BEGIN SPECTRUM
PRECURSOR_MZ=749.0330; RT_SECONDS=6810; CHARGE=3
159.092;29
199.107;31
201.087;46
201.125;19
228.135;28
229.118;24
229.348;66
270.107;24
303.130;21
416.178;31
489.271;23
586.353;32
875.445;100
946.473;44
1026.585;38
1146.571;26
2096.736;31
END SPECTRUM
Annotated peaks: 489.271 y4; 875.445 y8; 946.473 y9 +A; 1146.571 y11 +AE; 201.087 b2 +(+42.01)-AS; 416.178 b4 +SQ; 270.107 b3-H2O; 201.125 internal-VE-CO; 228.135 internal-QV; 229.118 internal-VE; 303.130 internal-SSQ
Proposed peptide: (+42.01)-ASSQVQDVELAEAGDTINEVK (prob. 0.90)
Mods: acetylation on the N-terminus
Bonds covered: 6 of 20
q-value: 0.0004
Organism: Caenorhabditis elegans

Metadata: The sample comes from Caenorhabditis elegans. Digestion of the proteins employed trypsin. Measured on Q Exactive HF (HCD).